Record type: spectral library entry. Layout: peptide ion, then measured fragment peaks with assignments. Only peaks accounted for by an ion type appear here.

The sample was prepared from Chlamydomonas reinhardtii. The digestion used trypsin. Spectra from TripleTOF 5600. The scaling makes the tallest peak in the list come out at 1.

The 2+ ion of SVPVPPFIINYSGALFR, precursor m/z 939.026
	120.083 <0.11> imm(F)
	284.166 <0.26> b3+
	342.186 <0.26> int(PPF)
	365.226 <0.11> b4-H2O+
	455.270 <0.18> int(PPFI)
	650.375 <0.11> y6+
	699.401 <0.17> y12++
	747.917 <0.78> y13++
	813.431 <0.28> y7+
	910.437 <0.21> y8-NH3+
	927.477 <0.33> y8+
	1040.568 <0.33> y9+
	1153.667 <0.22> y10+
	1300.701 <0.17> y11+
	1397.740 <0.30> y12+
	1476.795 <0.11> y13-H2O+
	1494.815 <1.00> y13+
	1593.901 <0.11> y14+
	1690.942 <0.22> y15+
Est. probability: 0.99